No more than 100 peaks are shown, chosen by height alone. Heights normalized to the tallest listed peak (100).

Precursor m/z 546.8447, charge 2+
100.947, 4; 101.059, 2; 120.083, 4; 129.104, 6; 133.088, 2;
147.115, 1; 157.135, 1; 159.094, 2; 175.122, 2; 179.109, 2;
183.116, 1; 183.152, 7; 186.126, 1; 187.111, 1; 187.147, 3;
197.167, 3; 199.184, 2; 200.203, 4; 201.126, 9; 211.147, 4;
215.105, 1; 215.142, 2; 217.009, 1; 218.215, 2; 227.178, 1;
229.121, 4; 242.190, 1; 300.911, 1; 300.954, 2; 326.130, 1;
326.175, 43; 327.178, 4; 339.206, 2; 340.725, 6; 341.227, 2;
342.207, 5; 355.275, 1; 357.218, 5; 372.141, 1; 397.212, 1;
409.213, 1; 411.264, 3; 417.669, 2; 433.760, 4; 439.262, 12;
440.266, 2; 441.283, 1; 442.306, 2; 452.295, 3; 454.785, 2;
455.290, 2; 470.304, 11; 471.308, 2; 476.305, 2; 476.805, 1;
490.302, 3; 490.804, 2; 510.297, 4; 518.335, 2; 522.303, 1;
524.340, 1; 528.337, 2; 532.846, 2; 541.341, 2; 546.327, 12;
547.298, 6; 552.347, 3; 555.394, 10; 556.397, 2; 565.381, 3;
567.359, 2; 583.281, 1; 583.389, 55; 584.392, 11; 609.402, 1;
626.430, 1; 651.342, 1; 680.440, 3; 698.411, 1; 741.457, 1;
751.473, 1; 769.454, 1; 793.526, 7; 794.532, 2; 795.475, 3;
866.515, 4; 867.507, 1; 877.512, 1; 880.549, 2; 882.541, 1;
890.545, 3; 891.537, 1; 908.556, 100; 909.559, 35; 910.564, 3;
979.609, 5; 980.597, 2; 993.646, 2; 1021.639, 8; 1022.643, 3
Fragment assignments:
y1+ +K	147.12
y4+ +VYT	510.30
y6+ +LK	751.47
b2+ +EV	229.12
b3+ +L	342.21
b4+ +L	455.29
b5+ +K	583.39
y1-H2O+	129.10
b5-H2O+	565.38
a2+	201.13
a5+	555.39
a5+ isotope	556.40
b5+ isotope	584.39
Peptide call: EVLLKVYTK - likely

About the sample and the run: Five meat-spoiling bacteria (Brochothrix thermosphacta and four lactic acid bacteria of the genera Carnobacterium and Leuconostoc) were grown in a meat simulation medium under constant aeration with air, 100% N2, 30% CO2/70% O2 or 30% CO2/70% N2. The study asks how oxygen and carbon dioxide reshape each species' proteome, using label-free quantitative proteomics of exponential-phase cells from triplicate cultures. Recorded for this sample: material: bacterial cells; medium: meat simulation medium; time: exponential growth phase. The protease used was trypsin. MS instrument: Q Exactive HF-X | fragmentation: HCD.